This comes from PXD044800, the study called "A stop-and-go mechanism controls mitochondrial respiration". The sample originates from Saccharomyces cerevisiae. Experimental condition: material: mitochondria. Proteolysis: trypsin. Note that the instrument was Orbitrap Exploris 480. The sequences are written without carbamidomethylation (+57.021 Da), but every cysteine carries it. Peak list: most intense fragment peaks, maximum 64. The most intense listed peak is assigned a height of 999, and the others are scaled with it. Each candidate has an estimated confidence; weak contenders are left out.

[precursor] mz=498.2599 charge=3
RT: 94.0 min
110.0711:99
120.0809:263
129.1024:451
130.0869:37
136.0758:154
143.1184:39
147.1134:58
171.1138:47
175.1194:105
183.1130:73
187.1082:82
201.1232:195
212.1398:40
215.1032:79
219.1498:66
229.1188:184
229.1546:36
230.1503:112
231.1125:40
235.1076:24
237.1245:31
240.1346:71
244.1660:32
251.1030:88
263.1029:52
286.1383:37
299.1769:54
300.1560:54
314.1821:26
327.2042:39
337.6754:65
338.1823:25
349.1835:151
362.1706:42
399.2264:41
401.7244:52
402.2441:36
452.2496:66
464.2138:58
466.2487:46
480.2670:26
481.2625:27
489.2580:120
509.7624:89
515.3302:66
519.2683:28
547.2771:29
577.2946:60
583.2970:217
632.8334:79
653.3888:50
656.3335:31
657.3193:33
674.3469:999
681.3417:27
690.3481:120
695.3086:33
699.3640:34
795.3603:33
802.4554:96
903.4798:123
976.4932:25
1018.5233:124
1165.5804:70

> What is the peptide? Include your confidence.
IDVFDTKPLDSSR
Estimated confidence: near certain
Alternatives: nothing close

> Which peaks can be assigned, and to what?
120.0809 F immonium, 175.1194 y1, 187.1082 int. DV-CO, 201.1232 a2, 212.1398 int. TK-H2O, 215.1032 int. DV, 229.1188 b2, 230.1503 int. TK, 235.1076 int. FD-CO, 263.1029 int. FD, 327.2042 int. TKP, 337.6754 y6 2+, 349.1835 y3, 362.1706 int. DVF, 401.7244 y7 2+, 452.2496 y8 2+, 464.2138 y4, 509.7624 y9 2+, 577.2946 y5, 583.2970 y10 2+, 632.8334 y11 2+, 656.3335 y6-H2O, 657.3193 y6-NH3, 674.3469 y6, 681.3417 y12-H2O 2+, 690.3481 y12 2+, 903.4798 y8, 1018.5233 y9, 1165.5804 y10